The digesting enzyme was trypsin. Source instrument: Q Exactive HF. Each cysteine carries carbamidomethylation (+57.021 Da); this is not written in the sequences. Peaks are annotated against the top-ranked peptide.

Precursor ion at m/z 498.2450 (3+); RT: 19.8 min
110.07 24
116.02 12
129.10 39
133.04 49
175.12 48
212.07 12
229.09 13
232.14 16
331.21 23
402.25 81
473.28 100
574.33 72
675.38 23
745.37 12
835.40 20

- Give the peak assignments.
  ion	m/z
y(1)+ +R	175.12
y(2)+ +G	232.14
y(3)+ +V	331.21
y(4)+ +A	402.25
y(5)+ +A	473.28
y(6)+ +T	574.33
y(7)+ +T	675.38
y(8)+ +C	835.40
b(2)+ +NN	229.09
b(2)-NH3+	212.07
immonium C(cam)	133.04

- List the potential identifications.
  NNDKSVCTTAAVGR (prob. 0.99)

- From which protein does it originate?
  Salivary lipocalin (DPMN_165829, A0A9D4IX11), residues 106 to 119.

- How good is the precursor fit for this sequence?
  The error is +2.1 ppm relative to the theoretical m/z of 498.2439.

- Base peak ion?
  Peak at m/z 473.28, assigned y(5)+: the last 5 residues (AAVGR), charge 1+.

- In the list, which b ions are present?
  b2.